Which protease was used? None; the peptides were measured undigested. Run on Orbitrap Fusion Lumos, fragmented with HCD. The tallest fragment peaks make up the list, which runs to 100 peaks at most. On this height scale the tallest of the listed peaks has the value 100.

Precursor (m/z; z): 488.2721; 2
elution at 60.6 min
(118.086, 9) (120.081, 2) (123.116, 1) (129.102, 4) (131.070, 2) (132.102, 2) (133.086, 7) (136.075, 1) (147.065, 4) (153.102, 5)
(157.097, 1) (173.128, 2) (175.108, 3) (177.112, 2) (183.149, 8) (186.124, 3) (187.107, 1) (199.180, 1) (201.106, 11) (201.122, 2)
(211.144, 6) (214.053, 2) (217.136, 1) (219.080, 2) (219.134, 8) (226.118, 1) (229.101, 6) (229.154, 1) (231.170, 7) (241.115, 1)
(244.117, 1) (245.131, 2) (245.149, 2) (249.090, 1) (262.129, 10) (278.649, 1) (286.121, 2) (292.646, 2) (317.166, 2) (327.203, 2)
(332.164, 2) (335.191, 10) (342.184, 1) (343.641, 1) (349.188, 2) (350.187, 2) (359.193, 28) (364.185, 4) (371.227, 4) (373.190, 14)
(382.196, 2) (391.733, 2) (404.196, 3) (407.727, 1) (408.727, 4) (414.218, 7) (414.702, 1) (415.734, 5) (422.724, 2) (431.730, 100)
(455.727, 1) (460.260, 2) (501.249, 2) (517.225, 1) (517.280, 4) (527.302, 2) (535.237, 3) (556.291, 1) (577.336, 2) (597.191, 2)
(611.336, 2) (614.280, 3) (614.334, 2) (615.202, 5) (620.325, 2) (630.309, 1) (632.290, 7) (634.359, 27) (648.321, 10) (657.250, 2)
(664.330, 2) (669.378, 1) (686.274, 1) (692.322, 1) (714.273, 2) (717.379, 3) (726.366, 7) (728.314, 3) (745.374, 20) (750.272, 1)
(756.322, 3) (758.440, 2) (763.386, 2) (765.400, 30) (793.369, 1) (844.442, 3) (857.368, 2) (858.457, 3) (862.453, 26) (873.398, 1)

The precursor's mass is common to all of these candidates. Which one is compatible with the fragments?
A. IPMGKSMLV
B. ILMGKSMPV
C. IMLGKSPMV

A fits best. Count the b and y ions that match: 14 for A, 4 for B and 5 for C.

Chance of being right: 99%
What each peak is: y1 = 118.086; a2 = 183.149; internal-GK = 186.124; internal-PM-28 = 201.106; b2 = 211.144; internal-ML-28 = 217.136; internal-SM = 219.080; internal-PM = 229.101; y2 = 231.170; internal-ML = 245.131; internal-PMG = 286.121; internal-MGK = 317.166; internal-SML = 332.164; b3 = 342.184; b7-18^2 = 364.185; b7^2 = 373.190; internal-MGKS = 404.196; internal-PMGK = 414.218; y8-18^2 = 422.724; y8^2 = 431.730; internal-KSML = 460.260; internal-PMGKS = 501.249; b5 = 527.302; y5 = 577.336; b6 = 614.334; internal-PMGKSM = 632.290; y6 = 634.359; a7 = 717.379; b7 = 745.374; y7 = 765.400; y8-18 = 844.442; b8 = 858.457; y8 = 862.453